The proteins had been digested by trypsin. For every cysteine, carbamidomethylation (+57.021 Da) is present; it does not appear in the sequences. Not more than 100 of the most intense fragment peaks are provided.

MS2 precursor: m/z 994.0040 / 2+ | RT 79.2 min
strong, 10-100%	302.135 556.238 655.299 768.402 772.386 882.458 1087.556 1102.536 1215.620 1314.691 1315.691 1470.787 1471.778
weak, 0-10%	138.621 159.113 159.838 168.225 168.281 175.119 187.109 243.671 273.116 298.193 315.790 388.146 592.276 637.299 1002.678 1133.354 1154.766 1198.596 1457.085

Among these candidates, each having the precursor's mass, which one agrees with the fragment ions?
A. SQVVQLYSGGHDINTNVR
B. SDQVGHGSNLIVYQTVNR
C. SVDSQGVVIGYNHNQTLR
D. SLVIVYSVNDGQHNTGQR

(C)
A count of matched b and y ions gives 1 for A, 1 for B, 10 for C and 1 for D.

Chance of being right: 0.99
Ions assigned: 159.113 = a2, 175.119 = y1, 187.109 = b2, 302.135 = b3, 388.146 = internal-DSQG, 556.238 = b6-H2O, 655.299 = b7-H2O, 768.402 = y6, 772.386 = b8, 882.458 = y7, 1087.556 = b11-H2O, 1102.536 = y9, 1198.596 = y10-NH3, 1215.620 = y10, 1314.691 = y11, 1315.691 = y11 M+1, 1470.787 = y13